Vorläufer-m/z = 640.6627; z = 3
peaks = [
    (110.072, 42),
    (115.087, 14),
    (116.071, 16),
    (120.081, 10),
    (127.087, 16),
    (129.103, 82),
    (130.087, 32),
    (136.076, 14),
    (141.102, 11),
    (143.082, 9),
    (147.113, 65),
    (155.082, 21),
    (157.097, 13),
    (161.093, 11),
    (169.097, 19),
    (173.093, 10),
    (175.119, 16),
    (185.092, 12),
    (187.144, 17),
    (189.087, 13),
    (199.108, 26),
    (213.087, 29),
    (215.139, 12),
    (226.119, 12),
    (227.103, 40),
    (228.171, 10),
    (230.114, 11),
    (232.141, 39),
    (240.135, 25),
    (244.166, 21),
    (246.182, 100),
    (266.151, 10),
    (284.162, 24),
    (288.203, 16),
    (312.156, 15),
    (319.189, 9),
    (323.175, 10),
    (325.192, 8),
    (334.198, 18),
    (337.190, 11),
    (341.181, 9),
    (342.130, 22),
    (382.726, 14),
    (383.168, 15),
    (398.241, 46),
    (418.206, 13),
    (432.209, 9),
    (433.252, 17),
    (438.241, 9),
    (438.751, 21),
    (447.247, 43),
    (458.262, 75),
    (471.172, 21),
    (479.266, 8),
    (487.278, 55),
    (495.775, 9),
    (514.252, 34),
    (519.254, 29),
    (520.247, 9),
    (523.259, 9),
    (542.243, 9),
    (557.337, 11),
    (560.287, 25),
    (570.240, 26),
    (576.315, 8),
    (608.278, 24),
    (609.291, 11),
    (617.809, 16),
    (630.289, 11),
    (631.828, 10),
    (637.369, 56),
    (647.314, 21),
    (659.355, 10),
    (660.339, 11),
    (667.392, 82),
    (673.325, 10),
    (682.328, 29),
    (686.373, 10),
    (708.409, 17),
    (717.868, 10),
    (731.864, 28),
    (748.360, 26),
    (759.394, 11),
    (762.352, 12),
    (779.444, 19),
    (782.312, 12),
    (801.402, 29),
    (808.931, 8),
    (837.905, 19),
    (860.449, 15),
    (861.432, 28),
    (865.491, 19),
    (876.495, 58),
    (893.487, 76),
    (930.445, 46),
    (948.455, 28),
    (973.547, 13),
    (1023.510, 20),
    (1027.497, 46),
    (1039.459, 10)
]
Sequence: GPLRKDPEPEDEVPDVK
Certainty: confident, 99%
Mods: none | Molecular formula: C83H134N22O30 | Monoisotopic mass: 1918.9636 Da | Share of listed intensity explained: 46% | Cleavages seen: 11 of 16 | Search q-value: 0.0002 | Species: Homo sapiens | Measured neutral mass: 1918.966 Da
Peak identities:
| m/z | ion |
|---|---|
| 127.087 | a2 |
| 129.103 | y1-H2O |
| 130.087 | y1-NH3 |
| 147.113 | y1 |
| 155.082 | b2 |
| 228.171 | y2-H2O |
| 246.182 | y2 |
| 312.156 | int. VPD |
| 325.192 | b6-H2O++ |
| 334.198 | b6++ |
| 341.181 | int. KDP |
| 342.130 | int. DPE |
| 382.726 | b7++ |
| 438.241 | b8-H2O++ |
| 447.247 | b8++ |
| 458.262 | y4 |
| 471.172 | int. EPED |
| 495.775 | b9++ |
| 514.252 | y9++ |
| 557.337 | y5 |
| 570.240 | int. PEDEV |
| 609.291 | b11-NH3++ |
| 617.809 | b11++ |
| 667.392 | b6 |
| 673.325 | b12-H2O++ |
| 682.328 | b12++ |
| 686.373 | y6 |
| 731.864 | b13++ |
| 801.402 | y7 |
| 837.905 | b15++ |
| 865.491 | a8 |
| 893.487 | b8 |
| 930.445 | y8 |
| 1027.497 | y9 |
Apparently also in the isolation window: GSTHPQPGVSPPAAPAAPGPK (3+), giving y2 244.166, b4 383.168, y4 398.241, b6 608.278, y7 637.369, y8 708.409, b8 762.352, y9 779.444, y10 876.495, b10 948.455, y11 973.547

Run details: Taxon: Homo sapiens. Sample conditions: strain: HEK293T; material: cells; treatment: bait: NME4. Proteins were subjected to digestion with trypsin. Spectra were acquired by HCD fragmentation; the instrument was Q Exactive HF.